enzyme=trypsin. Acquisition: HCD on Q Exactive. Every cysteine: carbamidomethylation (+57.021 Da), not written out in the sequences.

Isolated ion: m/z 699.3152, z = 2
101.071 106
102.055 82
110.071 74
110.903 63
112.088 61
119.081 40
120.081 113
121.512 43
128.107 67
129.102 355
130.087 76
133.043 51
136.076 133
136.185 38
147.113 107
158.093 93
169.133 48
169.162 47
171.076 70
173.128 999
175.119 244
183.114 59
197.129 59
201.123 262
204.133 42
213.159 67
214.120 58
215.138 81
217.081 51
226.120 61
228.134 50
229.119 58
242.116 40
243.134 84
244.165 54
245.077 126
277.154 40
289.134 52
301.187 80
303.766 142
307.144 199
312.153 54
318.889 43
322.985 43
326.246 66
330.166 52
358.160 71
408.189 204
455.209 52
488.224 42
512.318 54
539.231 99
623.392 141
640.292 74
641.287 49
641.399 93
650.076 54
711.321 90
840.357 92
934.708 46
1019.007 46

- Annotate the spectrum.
  y1+ (147.11), y2+ (307.14), y3+ (408.19), y4+ (539.23), y6+ (711.32), y7+ (840.36), b2+ (201.12), b3+ (330.17), y1-H2O+ (129.10), y1-NH3+ (130.09), y2-H2O+ (289.13), b2-H2O+ (183.11), b3-H2O+ (312.15), a2+ (173.13), int(EDI) (358.16), immonium E (102.06), immonium C(cam) (133.04)

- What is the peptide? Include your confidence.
  TVEDIEATMTCK
Certainty: secure, 99%
Next best: -